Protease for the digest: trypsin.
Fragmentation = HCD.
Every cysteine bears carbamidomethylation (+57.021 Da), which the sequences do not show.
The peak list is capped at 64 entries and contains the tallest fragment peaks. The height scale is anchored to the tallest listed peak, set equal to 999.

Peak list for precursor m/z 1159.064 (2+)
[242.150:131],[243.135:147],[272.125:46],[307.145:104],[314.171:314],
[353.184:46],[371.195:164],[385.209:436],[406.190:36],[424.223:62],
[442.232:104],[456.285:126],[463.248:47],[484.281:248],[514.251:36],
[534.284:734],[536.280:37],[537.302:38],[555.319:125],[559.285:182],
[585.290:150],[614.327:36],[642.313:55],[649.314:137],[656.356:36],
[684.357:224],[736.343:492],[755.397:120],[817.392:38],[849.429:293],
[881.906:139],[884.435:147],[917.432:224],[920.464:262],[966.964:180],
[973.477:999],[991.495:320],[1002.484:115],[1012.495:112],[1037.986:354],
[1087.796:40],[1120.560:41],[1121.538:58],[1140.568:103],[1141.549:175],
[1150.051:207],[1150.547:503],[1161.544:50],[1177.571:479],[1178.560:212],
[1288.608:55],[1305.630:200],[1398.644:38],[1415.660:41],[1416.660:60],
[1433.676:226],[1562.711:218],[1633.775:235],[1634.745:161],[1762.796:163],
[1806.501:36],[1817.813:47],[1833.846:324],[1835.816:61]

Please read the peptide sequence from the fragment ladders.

The precursor, m/z 1159.064 with charge state 2+, has neutral mass 2316.113 Da.

Starting from water plus a proton (19.018), the y series reads from the C-terminus:
y2 307.145: +288.127 = a gap that could be C(+57.02) + K
y3 463.248: +156.103 = R
y4 534.284: +71.036 = A
y5 649.314: +115.030 = D
y6 736.343: +87.029 = S
y7 849.429: +113.086 = L/I
y8 920.464: +71.035 = A
y9 991.495: +71.031 = A
y? 1177.571: +186.076 = a gap that could be W, or A + D, or E + G
y? 1305.630: +128.059 = Q
y? 1433.676: +128.046 = Q
y? 1562.711: +129.035 = E
y? 1762.796: +200.085 = a gap that could be A + E
y? 1833.846: +71.050 = A
Delta (MH+ - last y): 483.27 = a stretch that the mass alone does not identify

b ions in order from the N-terminus, measured from a proton (1.007):
b2 243.135: +242.128 = a gap that could be E + L/I, or K + N
b3 314.171: +71.036 = A
b4 385.209: +71.038 = A
b5 484.281: +99.072 = V
b6 555.319: +71.038 = A
b7 684.357: +129.038 = E
b8 755.397: +71.040 = A
b9 884.435: +129.038 = E
b10 1012.495: +128.060 = Q
b11 1140.568: +128.073 = Q

Result: {242.128}AAVAEAEQQ{186.076}AALSDAR{288.127}, incomplete where a mass is shown. L = Leu or Ile.

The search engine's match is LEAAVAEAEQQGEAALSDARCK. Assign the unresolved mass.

- LE: calculated 242.127, observed 242.128
- GE: calculated 186.064, observed 186.076
- C[Carbamidomethyl]K: calculated 288.126, observed 288.127
The peptide's calculated mass is 2316.102 Da.

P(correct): 99%
Explained peaks: {"307.145": "y2", "463.248": "y3", "534.284": "y4", "649.314": "y5", "736.343": "y6", "849.429": "y7", "920.464": "y8", "991.495": "y9", "1120.560": "y10", "1177.571": "y11", "1305.630": "y12", "1433.676": "y13", "1562.711": "y14", "1633.775": "y15", "817.392": "y15^2+", "1762.796": "y16", "881.906": "y16^2+", "1833.846": "y17", "917.432": "y17^2+", "966.964": "y18^2+", "1002.484": "y19^2+", "1037.986": "y20^2+", "243.135": "b2", "314.171": "b3", "385.209": "b4", "484.281": "b5", "555.319": "b6", "684.357": "b7", "755.397": "b8", "884.435": "b9", "1012.495": "b10", "1140.568": "b11", "973.477": "y9-18", "1288.608": "y12-17", "1415.660": "y13-18", "1416.660": "y13-17", "537.302": "b6-18", "456.285": "a5", "1150.051": "prec-18^2+", "1150.547": "prec-17^2+", "242.150": "AAV internal", "272.125": "EAA internal", "371.195": "EAAV internal"}